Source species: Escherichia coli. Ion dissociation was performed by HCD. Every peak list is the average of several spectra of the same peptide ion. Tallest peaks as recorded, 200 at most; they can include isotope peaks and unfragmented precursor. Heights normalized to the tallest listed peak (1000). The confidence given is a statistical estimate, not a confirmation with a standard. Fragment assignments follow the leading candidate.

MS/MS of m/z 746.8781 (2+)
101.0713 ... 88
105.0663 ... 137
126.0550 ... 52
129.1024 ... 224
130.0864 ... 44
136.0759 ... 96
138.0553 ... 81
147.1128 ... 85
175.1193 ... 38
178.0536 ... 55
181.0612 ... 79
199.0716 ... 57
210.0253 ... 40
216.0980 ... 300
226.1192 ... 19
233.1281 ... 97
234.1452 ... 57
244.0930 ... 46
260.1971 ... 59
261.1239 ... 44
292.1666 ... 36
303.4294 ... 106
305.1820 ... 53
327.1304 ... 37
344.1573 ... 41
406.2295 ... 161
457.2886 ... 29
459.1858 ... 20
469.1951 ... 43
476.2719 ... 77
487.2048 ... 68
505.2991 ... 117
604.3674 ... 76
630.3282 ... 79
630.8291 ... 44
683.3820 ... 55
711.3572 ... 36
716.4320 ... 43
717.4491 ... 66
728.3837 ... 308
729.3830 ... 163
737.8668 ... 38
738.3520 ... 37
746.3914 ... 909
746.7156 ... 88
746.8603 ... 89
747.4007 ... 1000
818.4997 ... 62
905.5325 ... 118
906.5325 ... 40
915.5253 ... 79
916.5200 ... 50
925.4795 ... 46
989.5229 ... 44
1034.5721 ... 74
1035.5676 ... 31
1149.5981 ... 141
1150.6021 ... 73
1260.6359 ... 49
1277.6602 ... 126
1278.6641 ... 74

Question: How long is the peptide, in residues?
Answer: 14 residues long.

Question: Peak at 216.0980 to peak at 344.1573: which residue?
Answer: The match is glutamine (Q): gap 128.0593, residue mass 128.0586.

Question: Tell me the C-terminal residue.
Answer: Residue: lysine (K).

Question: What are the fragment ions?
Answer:
m/z 101.0713: immonium Q
m/z 129.1024: y1-H2O
m/z 130.0864: y1-NH3
m/z 147.1128: y1
m/z 199.0716: b2-NH3
m/z 216.0980: b2
m/z 234.1452: y2
m/z 244.0930: QD internal
m/z 305.1820: y3
m/z 327.1304: b3-NH3
m/z 344.1573: b3
m/z 406.2295: y4
m/z 459.1858: b4
m/z 505.2991: y5
m/z 604.3674: y6
m/z 630.3282: y12-H2O^2+
m/z 630.8291: y12-H2O^2+ 13C
m/z 717.4491: y7
m/z 737.8668: p-H2O^2+
m/z 818.4997: y8
m/z 905.5325: y9
m/z 906.5325: y9 13C
m/z 1034.5721: y10
m/z 1035.5676: y10 13C
m/z 1149.5981: y11
m/z 1150.6021: y11 13C
m/z 1260.6359: y12-NH3
m/z 1277.6602: y12
m/z 1278.6641: y12 13C

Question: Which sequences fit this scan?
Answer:
1. SQQDESTLVVTASK - 99%

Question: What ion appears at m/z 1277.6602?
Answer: Ion y12 is the peak at m/z 1277.6602: the last 12 residues (QDESTLVVTASK), charge 1+.

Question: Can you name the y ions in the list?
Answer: y1, y2, y3, y4, y5, y6, y7, y8, y9, y10, y11 and y12.